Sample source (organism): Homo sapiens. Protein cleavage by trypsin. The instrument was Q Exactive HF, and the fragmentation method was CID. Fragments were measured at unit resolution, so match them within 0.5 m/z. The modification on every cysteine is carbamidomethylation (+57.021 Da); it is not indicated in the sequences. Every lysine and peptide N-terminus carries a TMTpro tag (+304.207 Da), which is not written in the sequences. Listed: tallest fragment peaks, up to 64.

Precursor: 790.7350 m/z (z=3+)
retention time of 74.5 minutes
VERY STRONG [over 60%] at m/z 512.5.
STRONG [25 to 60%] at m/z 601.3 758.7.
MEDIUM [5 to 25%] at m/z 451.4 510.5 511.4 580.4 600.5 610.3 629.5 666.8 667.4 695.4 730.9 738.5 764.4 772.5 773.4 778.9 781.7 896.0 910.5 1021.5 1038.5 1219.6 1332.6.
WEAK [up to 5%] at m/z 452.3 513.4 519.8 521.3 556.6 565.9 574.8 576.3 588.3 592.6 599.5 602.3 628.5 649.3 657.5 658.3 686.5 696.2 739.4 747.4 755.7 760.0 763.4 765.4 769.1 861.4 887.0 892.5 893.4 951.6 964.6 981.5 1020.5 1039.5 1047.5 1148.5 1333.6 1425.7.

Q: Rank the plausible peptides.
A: DTPENGETAIGAENSEK
Confidence in the match: 0.99
Not ruled out: none

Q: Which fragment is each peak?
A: y1 = 451.4; y1 iso1 = 452.3; y7(2+) = 519.8; b2 = 521.3; b8(2+) = 574.8; y8(2+) = 576.3; y2 = 580.4; b9-H2O(2+) = 601.3; b9(2+) = 610.3; y3-H2O = 649.3; b10(2+) = 666.8; y3 = 667.4; b11(2+) = 695.4; b12(2+) = 730.9; b4 = 747.4; y4-H2O = 763.4; y4-NH3 = 764.4; y4-NH3 iso1 = 765.4; b5 = 861.4; b15-H2O(2+) = 887.0; y5-H2O = 892.5; y5-NH3 = 893.4; b15(2+) = 896.0; y5 = 910.5; y6-NH3 = 964.6; y6 = 981.5; y7-H2O = 1020.5; y7-NH3 = 1021.5; y7 = 1038.5; y7 iso1 = 1039.5; b7 = 1047.5; b8 = 1148.5; b9 = 1219.6; b10 = 1332.6; b10 iso1 = 1333.6

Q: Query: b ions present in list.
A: b2, b4, b5, b7, b8, b9, b10, b11, b12 and b15.

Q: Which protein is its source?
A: Formin-binding protein 4 (FNBP4, Q8N3X1), residues 478 to 494.